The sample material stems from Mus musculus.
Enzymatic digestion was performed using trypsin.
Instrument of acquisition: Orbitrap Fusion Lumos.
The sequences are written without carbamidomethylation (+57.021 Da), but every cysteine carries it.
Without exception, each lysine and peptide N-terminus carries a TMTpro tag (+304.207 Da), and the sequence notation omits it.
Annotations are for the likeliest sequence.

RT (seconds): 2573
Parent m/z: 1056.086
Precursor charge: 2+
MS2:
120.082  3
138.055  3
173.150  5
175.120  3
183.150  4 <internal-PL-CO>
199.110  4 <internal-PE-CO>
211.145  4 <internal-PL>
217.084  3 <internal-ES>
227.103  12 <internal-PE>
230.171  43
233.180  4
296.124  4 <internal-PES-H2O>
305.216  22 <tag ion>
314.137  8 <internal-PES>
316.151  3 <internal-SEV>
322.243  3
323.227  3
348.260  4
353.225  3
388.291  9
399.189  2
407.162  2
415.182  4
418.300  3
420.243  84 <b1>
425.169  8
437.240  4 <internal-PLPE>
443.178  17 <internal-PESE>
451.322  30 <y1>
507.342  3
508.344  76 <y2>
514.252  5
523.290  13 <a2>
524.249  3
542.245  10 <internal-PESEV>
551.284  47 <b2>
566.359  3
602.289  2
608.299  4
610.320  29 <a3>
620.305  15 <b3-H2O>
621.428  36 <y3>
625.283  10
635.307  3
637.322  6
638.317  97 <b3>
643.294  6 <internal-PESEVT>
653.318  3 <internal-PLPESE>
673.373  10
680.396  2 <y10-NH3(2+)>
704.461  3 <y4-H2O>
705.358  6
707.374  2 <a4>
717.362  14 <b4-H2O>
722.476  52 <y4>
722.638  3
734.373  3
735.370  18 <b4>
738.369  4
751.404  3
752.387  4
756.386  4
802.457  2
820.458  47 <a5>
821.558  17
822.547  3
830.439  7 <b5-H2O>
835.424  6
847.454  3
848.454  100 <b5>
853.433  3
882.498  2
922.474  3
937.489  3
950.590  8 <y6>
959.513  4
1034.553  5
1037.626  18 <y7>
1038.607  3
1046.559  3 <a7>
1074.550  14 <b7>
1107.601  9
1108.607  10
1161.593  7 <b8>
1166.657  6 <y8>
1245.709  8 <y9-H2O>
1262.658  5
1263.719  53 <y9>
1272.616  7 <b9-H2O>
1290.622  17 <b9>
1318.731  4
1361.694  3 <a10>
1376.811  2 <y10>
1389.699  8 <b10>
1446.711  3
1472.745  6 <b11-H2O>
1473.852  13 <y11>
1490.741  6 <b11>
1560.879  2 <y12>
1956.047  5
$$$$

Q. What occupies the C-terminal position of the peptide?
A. That is lysine (K).

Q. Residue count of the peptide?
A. Residues: 14.

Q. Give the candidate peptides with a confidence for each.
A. {"DMSPLPESEVTLGK": "99%"}